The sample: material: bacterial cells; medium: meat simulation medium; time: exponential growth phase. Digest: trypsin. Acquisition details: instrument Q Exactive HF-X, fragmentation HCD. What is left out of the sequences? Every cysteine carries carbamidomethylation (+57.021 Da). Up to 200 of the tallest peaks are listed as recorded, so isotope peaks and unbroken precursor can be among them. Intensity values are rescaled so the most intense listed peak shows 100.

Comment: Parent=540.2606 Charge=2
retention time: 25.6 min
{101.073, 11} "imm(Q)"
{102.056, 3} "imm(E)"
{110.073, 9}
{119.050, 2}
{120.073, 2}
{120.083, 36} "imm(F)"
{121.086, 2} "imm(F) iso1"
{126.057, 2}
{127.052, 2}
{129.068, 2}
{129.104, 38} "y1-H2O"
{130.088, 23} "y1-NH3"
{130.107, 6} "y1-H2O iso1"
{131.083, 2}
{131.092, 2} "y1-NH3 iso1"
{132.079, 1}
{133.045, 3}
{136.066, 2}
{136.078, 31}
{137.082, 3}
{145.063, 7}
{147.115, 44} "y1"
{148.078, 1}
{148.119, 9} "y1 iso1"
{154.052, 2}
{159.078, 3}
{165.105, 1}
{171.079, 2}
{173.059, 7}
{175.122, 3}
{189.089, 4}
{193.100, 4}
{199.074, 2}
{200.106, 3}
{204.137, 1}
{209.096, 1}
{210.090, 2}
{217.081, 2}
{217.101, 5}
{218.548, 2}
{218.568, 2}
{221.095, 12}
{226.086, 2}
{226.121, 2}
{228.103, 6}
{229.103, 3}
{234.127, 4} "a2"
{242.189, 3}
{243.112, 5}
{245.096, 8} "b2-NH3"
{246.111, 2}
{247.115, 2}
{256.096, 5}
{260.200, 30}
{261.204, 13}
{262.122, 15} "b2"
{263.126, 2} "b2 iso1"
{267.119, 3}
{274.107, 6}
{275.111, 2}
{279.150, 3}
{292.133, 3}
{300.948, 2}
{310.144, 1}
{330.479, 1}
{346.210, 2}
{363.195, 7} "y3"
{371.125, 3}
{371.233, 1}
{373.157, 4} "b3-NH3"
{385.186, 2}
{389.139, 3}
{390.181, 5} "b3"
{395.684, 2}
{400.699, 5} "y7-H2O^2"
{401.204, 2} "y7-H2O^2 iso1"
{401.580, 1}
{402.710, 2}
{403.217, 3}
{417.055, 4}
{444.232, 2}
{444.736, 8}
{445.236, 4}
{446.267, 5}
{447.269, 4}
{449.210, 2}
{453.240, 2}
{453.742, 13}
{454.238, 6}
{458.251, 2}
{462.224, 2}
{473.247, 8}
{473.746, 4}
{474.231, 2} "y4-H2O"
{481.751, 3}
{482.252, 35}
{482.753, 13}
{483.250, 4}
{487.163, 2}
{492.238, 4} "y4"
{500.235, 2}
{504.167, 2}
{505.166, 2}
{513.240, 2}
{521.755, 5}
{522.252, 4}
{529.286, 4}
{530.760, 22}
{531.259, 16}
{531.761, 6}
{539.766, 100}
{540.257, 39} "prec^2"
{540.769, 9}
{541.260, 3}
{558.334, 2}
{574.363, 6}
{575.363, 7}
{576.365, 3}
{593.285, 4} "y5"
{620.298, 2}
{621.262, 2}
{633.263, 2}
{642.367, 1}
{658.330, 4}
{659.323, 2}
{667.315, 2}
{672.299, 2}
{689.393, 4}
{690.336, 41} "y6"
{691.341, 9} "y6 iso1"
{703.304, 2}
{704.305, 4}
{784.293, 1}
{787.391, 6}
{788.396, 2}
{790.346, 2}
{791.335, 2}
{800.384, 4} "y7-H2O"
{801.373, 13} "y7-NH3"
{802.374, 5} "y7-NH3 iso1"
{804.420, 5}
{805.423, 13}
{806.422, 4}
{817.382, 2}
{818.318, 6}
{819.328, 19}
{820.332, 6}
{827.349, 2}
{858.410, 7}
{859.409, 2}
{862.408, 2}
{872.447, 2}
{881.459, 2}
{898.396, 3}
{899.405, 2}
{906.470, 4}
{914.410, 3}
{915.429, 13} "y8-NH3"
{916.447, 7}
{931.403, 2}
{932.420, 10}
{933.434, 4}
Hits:
1. FNQPTESEK | 99%
Modified residues: none; Cleavages seen: 6 of 8; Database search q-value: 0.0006; Taxon: Carnobacterium maltaromaticum; Order taken from the database: F1-N2, S7-E8